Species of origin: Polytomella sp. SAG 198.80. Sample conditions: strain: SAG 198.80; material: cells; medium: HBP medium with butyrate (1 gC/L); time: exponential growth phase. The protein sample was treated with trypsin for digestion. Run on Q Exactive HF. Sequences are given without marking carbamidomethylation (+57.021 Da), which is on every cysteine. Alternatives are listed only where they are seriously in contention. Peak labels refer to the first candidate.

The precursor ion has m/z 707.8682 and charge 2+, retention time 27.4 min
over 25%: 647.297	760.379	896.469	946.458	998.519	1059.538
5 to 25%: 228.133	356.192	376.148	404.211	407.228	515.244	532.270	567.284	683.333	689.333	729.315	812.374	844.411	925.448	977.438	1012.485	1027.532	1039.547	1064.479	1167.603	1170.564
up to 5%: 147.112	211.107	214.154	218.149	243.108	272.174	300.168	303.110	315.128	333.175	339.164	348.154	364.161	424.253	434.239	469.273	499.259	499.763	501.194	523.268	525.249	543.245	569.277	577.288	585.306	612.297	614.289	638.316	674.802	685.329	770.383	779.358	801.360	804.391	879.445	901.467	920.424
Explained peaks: 147.11: y1, 218.15: y2, 333.18: y3, 404.21: y4, 532.27: y5, 647.30: y6, 760.38: y7, 946.46: y8, 1059.54: y9, 228.13: b2, 356.19: b3, 469.27: b4, 515.24: y5-NH3, 1170.56: y10-NH3, 211.11: b2-NH3, 339.16: b3-NH3, 243.11: int. NQ, 272.17: int. IW-CO, 300.17: int. IW, 315.13: int. DQA
Leading candidate: LNQIWIDQADAK
Confidence: high, 99%
Theoretical neutral mass: 1413.7252 Da; Explained intensity: 51%; Cleavages seen: 10 of 11; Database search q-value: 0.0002; From protein: glutamate--tRNA ligase (A6XGW7); Position in protein: 42-53; Order not fixed by the main ion series: L1-N2